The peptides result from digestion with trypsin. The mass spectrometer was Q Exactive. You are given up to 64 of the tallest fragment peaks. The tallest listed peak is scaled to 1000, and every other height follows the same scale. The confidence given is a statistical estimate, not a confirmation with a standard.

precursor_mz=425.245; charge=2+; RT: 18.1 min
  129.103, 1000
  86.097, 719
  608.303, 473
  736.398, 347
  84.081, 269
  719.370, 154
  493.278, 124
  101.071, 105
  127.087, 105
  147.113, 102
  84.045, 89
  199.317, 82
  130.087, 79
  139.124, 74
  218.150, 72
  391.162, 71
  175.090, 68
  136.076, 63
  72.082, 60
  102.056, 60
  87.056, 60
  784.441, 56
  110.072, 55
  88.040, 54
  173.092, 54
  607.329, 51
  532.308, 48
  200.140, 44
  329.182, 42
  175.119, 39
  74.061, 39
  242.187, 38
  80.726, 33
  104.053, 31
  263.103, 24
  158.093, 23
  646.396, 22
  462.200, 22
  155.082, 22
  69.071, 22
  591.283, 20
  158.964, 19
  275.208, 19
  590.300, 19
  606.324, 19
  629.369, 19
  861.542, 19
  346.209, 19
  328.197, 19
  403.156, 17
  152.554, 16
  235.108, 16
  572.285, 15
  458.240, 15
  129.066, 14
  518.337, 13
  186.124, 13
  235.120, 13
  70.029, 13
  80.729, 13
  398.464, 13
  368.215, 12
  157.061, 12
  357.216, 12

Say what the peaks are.
- y1 +K, 147.11
- y2 +A, 218.15
- y3 +Q, 346.21
- y4 +F, 493.28
- y5 +D, 608.30
- y6 +K, 736.40
- b2 +IK, 242.19
- b3 +D, 357.22
- y1-H2O, 129.10
- y1-NH3, 130.09
- y2-H2O, 200.14
- y3-H2O, 328.20
- y3-NH3, 329.18
- y5-NH3, 591.28
- y6-NH3, 719.37
- internal-DF-CO, 235.11
- internal-DF, 263.10
- internal-DFQ, 391.16
- internal-DFQA, 462.20
- immonium Q-NH3, 84.05
- immonium K-NH3, 84.08
- immonium L/I, 86.10
- immonium D, 88.04
- immonium Q, 101.07

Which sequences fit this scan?
IKDFQAK
Confidence: near certain, 99%
Also possible: none

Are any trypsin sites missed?
No cut occurred after K2, so the count is 1.

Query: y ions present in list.
y1, y2, y3, y4, y5 and y6.